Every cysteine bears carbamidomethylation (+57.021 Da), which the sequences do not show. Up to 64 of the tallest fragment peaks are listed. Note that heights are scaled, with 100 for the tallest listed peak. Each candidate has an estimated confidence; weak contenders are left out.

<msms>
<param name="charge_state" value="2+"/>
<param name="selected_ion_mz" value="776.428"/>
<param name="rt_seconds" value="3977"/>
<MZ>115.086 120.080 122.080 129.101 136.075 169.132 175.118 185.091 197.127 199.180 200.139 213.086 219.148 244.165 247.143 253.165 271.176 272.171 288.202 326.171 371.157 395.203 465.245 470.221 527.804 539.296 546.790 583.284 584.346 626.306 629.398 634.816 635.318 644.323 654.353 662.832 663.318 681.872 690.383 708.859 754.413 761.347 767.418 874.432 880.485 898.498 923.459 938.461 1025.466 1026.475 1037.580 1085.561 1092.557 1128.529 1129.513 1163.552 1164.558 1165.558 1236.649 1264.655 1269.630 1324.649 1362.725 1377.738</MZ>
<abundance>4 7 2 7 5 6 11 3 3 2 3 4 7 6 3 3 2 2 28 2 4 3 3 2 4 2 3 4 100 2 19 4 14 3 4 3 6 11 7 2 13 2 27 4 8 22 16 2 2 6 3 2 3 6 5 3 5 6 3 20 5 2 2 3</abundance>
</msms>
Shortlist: {"ATPDIRPGDIVEIR": "secure, 99%"}
Modifications: none; Calculated mass: 1550.8417 Da; Backbone bonds with an ion: 7 of 13; Taxon: Pisum sativum; Measured neutral mass: 1550.841 Da
Peak labels:
* 175.118 = y(1)+
* 185.091 = internal PD-CO
* 213.086 = internal PD
* 271.176 = y(2)-NH3+
* 288.202 = y(2)+
* 326.171 = internal PDI
* 527.804 = y(9)++
* 584.346 = y(10)++
* 629.398 = y(5)+
* 654.353 = b(6)+
* 681.872 = y(12)-NH3++
* 690.383 = y(12)++
* 767.418 = precursor-H2O++
* 880.485 = y(8)-H2O+
* 898.498 = y(8)+
* 923.459 = b(9)+
* 1037.580 = y(9)-NH3+
* 1264.655 = b(12)+
* 1362.725 = y(12)-NH3+
* 1377.738 = b(13)+

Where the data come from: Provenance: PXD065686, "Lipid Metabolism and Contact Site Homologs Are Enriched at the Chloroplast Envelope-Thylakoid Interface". Sampled organism(s): Lathyrus oleraceus. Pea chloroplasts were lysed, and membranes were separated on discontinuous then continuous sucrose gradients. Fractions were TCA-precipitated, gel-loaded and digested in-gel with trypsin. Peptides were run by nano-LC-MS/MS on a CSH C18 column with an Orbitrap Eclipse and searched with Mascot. Experimental condition: material: chloroplast membrane fraction; extract: sucrose gradient membrane fraction, in-gel tryptic digest. The peptides result from digestion with trypsin. The experiment used Orbitrap Eclipse as its mass spectrometer.